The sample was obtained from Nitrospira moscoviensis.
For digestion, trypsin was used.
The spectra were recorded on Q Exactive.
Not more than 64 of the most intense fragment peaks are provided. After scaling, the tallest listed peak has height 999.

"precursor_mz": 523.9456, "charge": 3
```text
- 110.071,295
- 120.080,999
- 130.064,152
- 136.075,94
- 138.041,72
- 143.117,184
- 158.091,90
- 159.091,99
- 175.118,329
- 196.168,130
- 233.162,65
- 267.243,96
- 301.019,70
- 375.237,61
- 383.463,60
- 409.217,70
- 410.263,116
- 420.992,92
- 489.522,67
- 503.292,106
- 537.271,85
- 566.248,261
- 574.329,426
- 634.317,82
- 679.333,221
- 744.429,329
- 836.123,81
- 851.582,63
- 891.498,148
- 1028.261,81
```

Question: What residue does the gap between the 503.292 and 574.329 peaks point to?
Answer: The spacing comes out at 71.037. That corresponds to alanine (A), residue mass 71.037.

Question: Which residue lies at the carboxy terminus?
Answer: Arginine [R].

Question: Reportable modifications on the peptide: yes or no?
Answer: No.

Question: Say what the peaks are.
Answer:
175.12 y(1) +R
375.24 y(3) +SL
503.29 y(4) +Q
574.33 y(5) +A
744.43 y(7) +GL
891.50 y(8) +F
566.25 b(5)
679.33 b(6) +L
158.09 y(1)-17
110.07 imm. H
120.08 imm. F
159.09 imm. W

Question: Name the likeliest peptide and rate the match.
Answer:
#1 HNGWALFGLAQSLR | 99%

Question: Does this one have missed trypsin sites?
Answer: No missed sites.